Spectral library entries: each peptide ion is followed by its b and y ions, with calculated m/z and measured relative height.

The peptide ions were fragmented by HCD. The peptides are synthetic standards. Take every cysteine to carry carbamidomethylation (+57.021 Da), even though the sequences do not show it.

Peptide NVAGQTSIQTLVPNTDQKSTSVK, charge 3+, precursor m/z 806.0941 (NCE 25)
> 1102.08 [1.00] = y21++
> 214.12 [0.78] = b2+
> 1204.62 [0.60] = y11+
> 1066.56 [0.50] = y20++
> 602.81 [0.50] = y11++
> 285.16 [0.32] = b3+
> 974.02 [0.31] = y18++
> 923.50 [0.18] = y17++
> 823.44 [0.17] = y15++
> 1038.05 [0.12] = y19++
> 652.35 [0.11] = y12++
> 879.98 [0.09] = y16++
> 1303.69 [0.09] = y12+
> 759.41 [0.09] = y14++
> 771.40 [0.06] = b8+
> 1000.51 [0.06] = b10+
> 470.24 [0.06] = b5+
> 571.28 [0.04] = b6+
> 777.45 [0.03] = y7+
> 342.18 [0.03] = b4+
> 1107.56 [0.03] = y10+
> 1416.77 [0.03] = y13+
> 1517.82 [0.03] = y14+
> 147.11 [0.02] = y1+
> 521.29 [0.02] = y5+
> 1113.59 [0.02] = b11+
> 708.89 [0.02] = y13++
> 899.46 [0.02] = b9+
> 993.52 [0.02] = y9+
> 333.21 [0.02] = y3+
> 892.47 [0.02] = y8+
> 1212.66 [0.02] = b12+
> 434.26 [0.01] = y4+
> 497.26 [0.01] = y9++
> 325.20 [0.01] = y6++

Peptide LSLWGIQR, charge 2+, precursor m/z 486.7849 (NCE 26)
> 659.36 [1.00] = y5+
> 473.28 [0.93] = y4+
> 772.45 [0.44] = y6+
> 859.48 [0.40] = y7+
> 201.12 [0.23] = b2+
> 386.73 [0.16] = y6++
> 330.18 [0.07] = y5++
> 416.26 [0.07] = y3+
> 175.12 [0.07] = y1+
> 303.18 [0.06] = y2+
> 500.29 [0.06] = b4+
> 314.21 [0.04] = b3+
> 557.31 [0.01] = b5+
> 430.24 [0.01] = y7++
> 798.45 [0.01] = b7+

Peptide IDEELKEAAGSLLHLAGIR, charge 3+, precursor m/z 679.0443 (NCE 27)
> 666.40 [1.00] = y6+
> 718.42 [0.72] = y14++
> 333.71 [0.70] = y6++
> 529.35 [0.58] = y5+
> 961.52 [0.54] = y18++
> 416.26 [0.51] = y4+
> 753.89 [0.51] = b14++
> 654.38 [0.40] = y13++
> 229.12 [0.33] = b2+
> 810.44 [0.33] = b15++
> 487.20 [0.32] = b4+
> 774.96 [0.32] = y15++
> 904.01 [0.30] = y17++
> 589.85 [0.29] = y12++
> 345.22 [0.29] = y3+
> 779.49 [0.26] = y7+
> 175.12 [0.23] = y1+
> 390.25 [0.22] = y7++
> 600.29 [0.16] = b5+

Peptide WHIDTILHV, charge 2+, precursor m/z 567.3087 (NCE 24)
> 810.47 [1.00] = y7+
> 324.15 [0.86] = b2+
> 508.77 [0.69] = b8++
> 474.27 [0.63] = y8++
> 255.15 [0.41] = y2+
> 697.39 [0.33] = y6+
> 437.23 [0.24] = b3+
> 118.09 [0.19] = y1+
> 879.47 [0.16] = b7+
> 766.39 [0.14] = b6+